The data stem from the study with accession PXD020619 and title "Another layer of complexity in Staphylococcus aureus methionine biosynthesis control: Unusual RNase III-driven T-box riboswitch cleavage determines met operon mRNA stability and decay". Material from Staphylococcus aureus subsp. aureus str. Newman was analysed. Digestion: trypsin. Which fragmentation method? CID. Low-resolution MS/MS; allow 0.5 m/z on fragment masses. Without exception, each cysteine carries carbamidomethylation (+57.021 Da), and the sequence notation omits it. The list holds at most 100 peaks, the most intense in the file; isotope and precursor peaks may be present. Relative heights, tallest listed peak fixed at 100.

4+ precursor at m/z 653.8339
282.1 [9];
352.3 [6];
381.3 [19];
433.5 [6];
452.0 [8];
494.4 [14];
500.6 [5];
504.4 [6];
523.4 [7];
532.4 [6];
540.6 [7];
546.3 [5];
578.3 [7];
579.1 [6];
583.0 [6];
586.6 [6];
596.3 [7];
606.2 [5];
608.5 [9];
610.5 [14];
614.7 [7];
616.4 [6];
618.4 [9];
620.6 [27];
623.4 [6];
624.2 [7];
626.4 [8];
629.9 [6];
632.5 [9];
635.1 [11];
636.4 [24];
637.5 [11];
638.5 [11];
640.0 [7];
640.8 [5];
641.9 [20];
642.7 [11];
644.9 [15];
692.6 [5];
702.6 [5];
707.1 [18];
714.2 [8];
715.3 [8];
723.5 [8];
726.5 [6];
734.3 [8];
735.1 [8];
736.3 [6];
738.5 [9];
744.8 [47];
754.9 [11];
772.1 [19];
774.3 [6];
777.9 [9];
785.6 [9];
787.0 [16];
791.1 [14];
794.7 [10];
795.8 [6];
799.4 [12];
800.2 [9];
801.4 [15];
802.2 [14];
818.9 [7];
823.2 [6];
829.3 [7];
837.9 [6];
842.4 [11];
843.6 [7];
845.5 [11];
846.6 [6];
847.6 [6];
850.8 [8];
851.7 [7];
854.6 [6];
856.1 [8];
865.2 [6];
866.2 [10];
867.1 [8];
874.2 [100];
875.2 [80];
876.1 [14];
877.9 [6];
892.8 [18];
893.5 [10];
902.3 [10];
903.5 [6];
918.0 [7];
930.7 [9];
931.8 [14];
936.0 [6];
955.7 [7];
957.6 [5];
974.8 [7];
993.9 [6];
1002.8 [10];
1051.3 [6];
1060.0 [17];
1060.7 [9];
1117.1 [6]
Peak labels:
mz,ion
282.1,y2
381.3,y3
452.0,b7(2+)
494.4,y4
608.5,y5
744.8,b18(3+)
787.0,b12(2+)
799.4,y13(2+)
856.1,y14(2+)
902.3,b7
903.5,b7 isotope
1060.0,b17(2+)
Peptide call: DGK[+8.0142]PWYFLEEK[+8.0142]YPDYGNLVPR[+10.0083]
How sure: 99%
Monoisotopic mass: 2611.2957 Da
Explained intensity: 16%
From protein: succinate dehydrogenase (sdhA, A0A0H3K851)
Protein positions: 265-285
Protein's organism: Staphylococcus aureus
Neutral mass: 2611.306 Da